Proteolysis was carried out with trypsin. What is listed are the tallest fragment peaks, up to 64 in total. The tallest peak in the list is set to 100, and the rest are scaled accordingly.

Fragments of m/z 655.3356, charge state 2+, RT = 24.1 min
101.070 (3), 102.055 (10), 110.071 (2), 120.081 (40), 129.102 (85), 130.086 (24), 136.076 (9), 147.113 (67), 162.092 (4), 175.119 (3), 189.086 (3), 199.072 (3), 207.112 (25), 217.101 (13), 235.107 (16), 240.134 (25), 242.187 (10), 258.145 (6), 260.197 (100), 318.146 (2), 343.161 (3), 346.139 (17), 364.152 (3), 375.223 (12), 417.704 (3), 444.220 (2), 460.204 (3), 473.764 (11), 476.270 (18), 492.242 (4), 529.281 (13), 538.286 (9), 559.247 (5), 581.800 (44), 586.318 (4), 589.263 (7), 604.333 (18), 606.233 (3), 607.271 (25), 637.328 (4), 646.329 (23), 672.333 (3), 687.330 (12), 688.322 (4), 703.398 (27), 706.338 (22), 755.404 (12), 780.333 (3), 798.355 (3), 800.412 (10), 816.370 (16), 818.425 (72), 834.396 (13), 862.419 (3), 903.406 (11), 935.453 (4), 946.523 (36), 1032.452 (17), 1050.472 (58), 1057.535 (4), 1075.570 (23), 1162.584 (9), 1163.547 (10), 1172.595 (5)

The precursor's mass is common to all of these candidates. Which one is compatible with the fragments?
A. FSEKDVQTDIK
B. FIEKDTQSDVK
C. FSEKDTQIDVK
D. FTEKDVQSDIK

A, namely FSEKDVQTDIK.

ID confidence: 0.99
Peak assignments:
m/z 147.11: y1
m/z 260.20: y2
m/z 375.22: y3
m/z 476.27: y4
m/z 604.33: y5
m/z 703.40: y6
m/z 818.43: y7
m/z 946.52: y8
m/z 473.76: y8 2+
m/z 1075.57: y9
m/z 538.29: y9 2+
m/z 1162.58: y10
m/z 581.80: y10 2+
m/z 235.11: b2
m/z 364.15: b3
m/z 492.24: b4
m/z 607.27: b5
m/z 706.34: b6
m/z 834.40: b7
m/z 417.70: b7 2+
m/z 935.45: b8
m/z 1050.47: b9
m/z 1163.55: b10
m/z 129.10: y1-H2O
m/z 130.09: y1-NH3
m/z 242.19: y2-H2O
m/z 586.32: y5-H2O
m/z 800.41: y7-H2O
m/z 529.28: y9-H2O 2+
m/z 346.14: b3-H2O
m/z 589.26: b5-H2O
m/z 688.32: b6-H2O
m/z 1032.45: b9-H2O
m/z 207.11: a2
m/z 646.33: precursor-H2O 2+
m/z 240.13: internal EK-H2O
m/z 258.15: internal EK
m/z 343.16: internal DVQ
m/z 460.20: internal SEKD
m/z 101.07: immonium Q
m/z 102.06: immonium E
m/z 120.08: immonium F